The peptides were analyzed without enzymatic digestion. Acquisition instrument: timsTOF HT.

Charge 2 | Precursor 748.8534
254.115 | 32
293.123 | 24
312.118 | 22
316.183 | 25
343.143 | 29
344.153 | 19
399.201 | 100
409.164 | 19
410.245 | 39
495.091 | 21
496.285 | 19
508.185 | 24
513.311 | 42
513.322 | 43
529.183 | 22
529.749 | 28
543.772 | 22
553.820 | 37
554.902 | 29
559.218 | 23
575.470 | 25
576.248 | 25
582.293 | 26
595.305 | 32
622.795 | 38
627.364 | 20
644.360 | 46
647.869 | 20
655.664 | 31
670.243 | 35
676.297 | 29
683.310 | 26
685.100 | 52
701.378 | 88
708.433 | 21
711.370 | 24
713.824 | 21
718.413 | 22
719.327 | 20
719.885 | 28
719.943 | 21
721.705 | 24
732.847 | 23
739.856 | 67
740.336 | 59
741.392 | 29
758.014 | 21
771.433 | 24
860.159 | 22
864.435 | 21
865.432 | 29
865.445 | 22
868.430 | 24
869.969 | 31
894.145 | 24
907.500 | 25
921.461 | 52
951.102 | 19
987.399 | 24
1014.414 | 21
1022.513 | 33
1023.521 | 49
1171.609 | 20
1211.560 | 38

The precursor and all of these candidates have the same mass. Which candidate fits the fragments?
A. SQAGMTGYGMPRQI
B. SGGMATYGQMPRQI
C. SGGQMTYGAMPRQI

A
Matched ions (b and y): 9 for A, 3 for B and 3 for C.

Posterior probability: 0.99
Ions assigned:
| m/z | ion |
|---|---|
| 513.311 | y4 |
| 644.360 | y5 |
| 701.378 | y6 |
| 864.435 | y7 |
| 921.461 | y8 |
| 1022.513 | y9 |
| 344.153 | b4 |
| 576.248 | b6 |
| 683.310 | b13 2+ |
| 496.285 | y4-NH3 |
| 559.218 | b6-NH3 |
| 739.856 | precursor-H2O 2+ |
| 740.336 | precursor-NH3 2+ |
| 865.445 | y7 isotope |